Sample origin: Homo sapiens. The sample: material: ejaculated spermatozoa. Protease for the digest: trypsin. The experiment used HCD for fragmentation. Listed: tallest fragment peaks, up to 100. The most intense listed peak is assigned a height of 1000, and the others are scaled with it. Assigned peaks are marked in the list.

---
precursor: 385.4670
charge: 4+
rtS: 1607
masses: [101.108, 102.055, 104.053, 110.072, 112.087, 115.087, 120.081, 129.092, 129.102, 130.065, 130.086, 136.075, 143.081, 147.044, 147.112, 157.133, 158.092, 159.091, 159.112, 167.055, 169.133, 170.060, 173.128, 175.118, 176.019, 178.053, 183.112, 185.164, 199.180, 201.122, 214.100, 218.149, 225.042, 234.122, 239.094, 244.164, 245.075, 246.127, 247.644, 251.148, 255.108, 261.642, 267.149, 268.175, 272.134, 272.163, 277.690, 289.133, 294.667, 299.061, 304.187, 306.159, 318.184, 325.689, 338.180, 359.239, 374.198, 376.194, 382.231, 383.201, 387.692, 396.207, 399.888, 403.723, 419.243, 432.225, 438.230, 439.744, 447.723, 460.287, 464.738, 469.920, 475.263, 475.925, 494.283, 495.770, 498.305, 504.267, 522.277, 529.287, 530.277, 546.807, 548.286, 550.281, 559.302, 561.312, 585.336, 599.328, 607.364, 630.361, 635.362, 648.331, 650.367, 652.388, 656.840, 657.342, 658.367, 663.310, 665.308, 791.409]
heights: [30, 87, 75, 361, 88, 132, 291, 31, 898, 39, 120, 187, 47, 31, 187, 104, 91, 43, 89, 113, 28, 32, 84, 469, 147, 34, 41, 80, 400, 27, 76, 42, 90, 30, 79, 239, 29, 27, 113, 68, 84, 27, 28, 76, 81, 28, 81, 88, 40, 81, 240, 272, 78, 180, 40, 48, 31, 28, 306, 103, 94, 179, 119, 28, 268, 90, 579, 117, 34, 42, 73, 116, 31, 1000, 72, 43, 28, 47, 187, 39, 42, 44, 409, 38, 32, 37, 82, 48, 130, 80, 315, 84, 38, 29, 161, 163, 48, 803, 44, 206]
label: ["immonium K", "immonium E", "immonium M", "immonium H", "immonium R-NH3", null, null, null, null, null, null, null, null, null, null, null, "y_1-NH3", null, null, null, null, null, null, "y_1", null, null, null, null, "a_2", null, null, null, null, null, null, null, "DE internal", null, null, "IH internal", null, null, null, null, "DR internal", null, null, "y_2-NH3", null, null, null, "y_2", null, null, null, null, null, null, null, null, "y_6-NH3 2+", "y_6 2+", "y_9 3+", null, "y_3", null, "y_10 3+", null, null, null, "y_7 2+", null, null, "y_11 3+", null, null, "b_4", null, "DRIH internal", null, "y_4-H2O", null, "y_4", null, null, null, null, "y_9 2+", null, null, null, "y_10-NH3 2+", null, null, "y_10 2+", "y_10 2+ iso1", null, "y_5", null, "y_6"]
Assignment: LIDRIHKDEIMR (prob. 99%)
Modifications: none
Formula: C66H115N21O19S
Precursor error: -0.6 ppm
Matched intensity: 50%
Organism: Homo sapiens
Precursor neutral mass: 1537.839 Da
Order taken from the database: none